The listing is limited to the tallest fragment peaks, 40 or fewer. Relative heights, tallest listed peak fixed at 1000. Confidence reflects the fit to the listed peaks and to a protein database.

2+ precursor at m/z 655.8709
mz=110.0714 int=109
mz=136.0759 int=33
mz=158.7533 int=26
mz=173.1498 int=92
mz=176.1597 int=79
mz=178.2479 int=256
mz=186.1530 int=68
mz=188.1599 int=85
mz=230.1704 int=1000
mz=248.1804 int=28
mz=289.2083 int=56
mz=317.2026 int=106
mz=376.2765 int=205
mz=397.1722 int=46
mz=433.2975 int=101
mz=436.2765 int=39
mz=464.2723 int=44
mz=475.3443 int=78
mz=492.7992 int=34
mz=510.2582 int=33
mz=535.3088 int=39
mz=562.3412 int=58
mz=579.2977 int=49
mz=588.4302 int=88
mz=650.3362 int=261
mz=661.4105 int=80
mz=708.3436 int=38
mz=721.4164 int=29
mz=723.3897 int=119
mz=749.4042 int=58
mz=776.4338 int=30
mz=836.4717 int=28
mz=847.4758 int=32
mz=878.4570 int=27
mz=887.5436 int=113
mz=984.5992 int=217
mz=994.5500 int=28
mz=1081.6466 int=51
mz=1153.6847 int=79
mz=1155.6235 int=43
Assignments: 376.2765 is y1, 433.2975 is y2, 562.3412 is y3, 661.4105 is y4, 776.4338 is y5, 847.4758 is y6, 994.5500 is y7, 317.2026 is b1, 464.2723 is b2, 535.3088 is b3, 650.3362 is b4, 749.4042 is b5, 289.2083 is a1, 436.2765 is a2, 230.1704 is tag ion
Possible peptides:
#1 [TMT6plex]-SFADVEGK[TMT6plex]	very high, 99%
Modified residues: a TMT 6/10/11-plex tag on the N-terminus and a TMT 6/10/11-plex tag on K8 | Monoisotopic mass: 1309.7284 Da | Mass error: -0.8 ppm | Explained intensity: 54% | Source protein: tRNA (32-2'-O)-methyltransferase regulator THADA (THADA, Q6YHU6) | Location: 26-33 | Species: Homo sapiens

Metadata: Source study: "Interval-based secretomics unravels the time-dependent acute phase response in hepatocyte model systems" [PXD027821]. Source organism: Homo sapiens. Proteins were cut into peptides with trypsin. The experiment used Q Exactive as its mass spectrometer.